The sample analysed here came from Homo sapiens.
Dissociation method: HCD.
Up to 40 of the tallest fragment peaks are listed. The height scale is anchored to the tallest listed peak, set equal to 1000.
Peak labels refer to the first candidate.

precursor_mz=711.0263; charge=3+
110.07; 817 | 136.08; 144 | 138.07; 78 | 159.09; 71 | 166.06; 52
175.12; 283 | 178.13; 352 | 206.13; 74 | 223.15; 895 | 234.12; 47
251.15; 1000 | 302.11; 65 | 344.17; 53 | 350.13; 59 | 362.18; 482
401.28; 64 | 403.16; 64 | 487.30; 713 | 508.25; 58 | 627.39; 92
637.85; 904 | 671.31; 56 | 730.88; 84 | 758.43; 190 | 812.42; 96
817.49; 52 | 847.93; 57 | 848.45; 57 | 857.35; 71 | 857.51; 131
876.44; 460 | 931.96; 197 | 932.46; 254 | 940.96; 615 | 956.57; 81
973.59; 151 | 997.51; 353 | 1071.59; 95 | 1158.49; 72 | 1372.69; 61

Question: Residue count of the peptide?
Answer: It has 18 residues.

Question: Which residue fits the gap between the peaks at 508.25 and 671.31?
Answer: Between the peaks lies a gap of 163.06, matching tyrosine (Y), for which the residue mass is 163.06.

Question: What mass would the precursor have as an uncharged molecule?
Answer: 2130.057 Da; that is (m/z − 1.00728) times 3.

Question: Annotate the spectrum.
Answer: 401.28: y3 +LRI; 973.59: y8; 487.30: y8++; 637.85: y10++ +WD; 730.88: y12++ +AD; 812.42: y13++ +Y; 847.93: y14++ +A; 876.44: y15++ +G; 940.96: y16++ +E; 997.51: y17++ +L; 251.15: b2 +HL; 508.25: b5 +EGA; 671.31: b6 +Y; 1158.49: b10; 627.39: y5-NH3; 758.43: y6-NH3; 956.57: y8-NH3; 1071.59: y9-NH3; 1372.69: y11-NH3; 931.96: y16-H2O++; 932.46: y16-NH3++; 362.18: b3-H2O; 223.15: a2; 302.11: internal DW; 350.13: internal YAD; 110.07: Imm-H; 136.08: Imm-Y; 159.09: Imm-W

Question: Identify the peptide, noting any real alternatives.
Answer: HLEGAYADWDVVMSRLRI
Confidence in the match: 99%

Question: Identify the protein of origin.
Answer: Gamma-butyrobetaine dioxygenase (BBOX1, O75936), residues 361 to 378.